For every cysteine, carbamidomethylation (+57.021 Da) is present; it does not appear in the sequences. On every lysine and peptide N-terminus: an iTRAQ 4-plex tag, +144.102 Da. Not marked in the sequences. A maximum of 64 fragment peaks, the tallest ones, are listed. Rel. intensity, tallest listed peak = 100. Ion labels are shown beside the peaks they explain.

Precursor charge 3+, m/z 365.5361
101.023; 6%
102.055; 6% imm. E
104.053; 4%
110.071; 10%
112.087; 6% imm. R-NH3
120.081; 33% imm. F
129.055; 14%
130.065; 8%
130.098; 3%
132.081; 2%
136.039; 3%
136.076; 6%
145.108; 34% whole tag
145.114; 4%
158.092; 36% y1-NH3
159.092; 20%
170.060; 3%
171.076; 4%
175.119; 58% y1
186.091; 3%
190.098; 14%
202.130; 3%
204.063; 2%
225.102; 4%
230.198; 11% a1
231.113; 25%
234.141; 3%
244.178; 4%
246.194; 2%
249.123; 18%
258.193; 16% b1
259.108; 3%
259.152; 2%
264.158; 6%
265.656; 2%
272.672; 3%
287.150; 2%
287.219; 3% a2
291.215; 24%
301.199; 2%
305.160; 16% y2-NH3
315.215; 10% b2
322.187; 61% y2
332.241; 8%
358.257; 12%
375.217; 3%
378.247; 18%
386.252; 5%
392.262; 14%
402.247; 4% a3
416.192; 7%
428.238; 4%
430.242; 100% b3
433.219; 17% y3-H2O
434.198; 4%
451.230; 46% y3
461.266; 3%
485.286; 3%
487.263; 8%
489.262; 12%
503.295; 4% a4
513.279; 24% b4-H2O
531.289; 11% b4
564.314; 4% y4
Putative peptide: IGDTIEFR
Confidence: 0.99
Cleavages seen: 7 of 7
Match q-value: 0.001
From protein: NADH-cytochrome b5 reductase 3 (Cyb5r3, Q9DCN2)
Measured neutral mass: 1093.586 Da
Order taken from the database: none

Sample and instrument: Biological source: Mus musculus. The sample: material: sperm; itraq mix: Cmtm4 knockout and wild type. Proteolytic enzyme: trypsin. Instrument | Q Exactive.